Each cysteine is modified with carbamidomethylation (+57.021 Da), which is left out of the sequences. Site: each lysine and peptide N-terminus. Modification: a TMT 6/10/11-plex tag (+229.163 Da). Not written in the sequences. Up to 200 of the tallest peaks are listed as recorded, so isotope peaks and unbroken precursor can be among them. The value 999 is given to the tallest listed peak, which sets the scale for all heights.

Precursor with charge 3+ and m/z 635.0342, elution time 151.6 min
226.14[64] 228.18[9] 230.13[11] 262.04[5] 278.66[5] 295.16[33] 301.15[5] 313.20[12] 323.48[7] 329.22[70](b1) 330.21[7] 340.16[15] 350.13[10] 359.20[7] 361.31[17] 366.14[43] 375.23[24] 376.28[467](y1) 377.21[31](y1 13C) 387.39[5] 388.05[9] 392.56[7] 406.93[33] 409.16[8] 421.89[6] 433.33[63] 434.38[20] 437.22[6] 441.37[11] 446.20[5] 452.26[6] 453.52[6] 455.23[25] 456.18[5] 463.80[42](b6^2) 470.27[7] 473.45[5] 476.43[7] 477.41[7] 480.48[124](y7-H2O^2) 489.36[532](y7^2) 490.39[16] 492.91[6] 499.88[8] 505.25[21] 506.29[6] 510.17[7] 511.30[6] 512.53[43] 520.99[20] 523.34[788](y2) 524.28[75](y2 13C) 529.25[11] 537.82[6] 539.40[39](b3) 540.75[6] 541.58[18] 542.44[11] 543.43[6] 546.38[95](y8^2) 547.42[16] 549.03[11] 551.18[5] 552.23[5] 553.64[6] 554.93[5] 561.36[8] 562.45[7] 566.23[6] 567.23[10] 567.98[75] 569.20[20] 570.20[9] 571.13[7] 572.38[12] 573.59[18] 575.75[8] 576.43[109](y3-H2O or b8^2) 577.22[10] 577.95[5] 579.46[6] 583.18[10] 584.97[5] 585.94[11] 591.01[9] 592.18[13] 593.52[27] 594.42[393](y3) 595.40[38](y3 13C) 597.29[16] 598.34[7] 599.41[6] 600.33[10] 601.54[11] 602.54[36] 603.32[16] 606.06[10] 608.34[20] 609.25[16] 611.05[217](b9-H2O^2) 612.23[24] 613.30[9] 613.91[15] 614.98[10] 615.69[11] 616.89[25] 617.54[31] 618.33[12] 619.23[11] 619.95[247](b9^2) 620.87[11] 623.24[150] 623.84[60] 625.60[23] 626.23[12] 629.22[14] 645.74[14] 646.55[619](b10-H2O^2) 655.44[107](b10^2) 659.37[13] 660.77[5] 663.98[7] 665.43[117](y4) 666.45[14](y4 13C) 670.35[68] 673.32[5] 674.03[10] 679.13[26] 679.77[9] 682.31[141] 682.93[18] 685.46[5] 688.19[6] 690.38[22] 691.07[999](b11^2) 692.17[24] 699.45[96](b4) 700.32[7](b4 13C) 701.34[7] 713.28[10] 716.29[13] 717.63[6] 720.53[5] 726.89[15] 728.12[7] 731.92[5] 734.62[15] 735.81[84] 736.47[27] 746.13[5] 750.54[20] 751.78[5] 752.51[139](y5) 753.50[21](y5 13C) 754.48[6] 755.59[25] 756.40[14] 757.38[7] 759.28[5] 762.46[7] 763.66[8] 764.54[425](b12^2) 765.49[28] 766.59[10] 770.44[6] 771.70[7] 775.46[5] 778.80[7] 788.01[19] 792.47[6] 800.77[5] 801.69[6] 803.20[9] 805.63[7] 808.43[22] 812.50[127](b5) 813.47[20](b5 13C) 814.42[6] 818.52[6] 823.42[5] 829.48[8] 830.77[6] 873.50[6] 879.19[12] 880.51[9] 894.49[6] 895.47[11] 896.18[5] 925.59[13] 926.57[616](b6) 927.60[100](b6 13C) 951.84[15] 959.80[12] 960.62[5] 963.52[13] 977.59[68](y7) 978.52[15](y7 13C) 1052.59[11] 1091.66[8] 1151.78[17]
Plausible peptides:
#1 VPLCINPQSAAFK	secure
PTMs: only the fixed ones
Calculated monoisotopic mass: 1902.0803 Da
Precursor mass error: +0.3 ppm
Matched intensity: 72%
Bonds covered: 10 of 12
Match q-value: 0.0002
Protein's organism: Homo sapiens
Observed mass: 1902.081 Da

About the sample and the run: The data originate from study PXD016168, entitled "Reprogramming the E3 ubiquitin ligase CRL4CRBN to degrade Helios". The origin of the sample is Homo sapiens. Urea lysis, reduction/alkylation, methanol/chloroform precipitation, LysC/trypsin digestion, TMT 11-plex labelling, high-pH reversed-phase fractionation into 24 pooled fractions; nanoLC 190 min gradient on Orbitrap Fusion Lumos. Experimental condition: run type: fraction series; strain: Jurkat; material: cells; health: T-cell acute lymphoblastic leukemia cell line; time: 4 hours; tmt channels: vehicle (DMSO) x3, ALV1 1 µM, ALV2 1 µM; fraction: 23. Proteolysis was carried out with trypsin. Spectra from Orbitrap Fusion Lumos, fragmentation method CID. Fragment masses are of low resolution, good to about 0.5 m/z.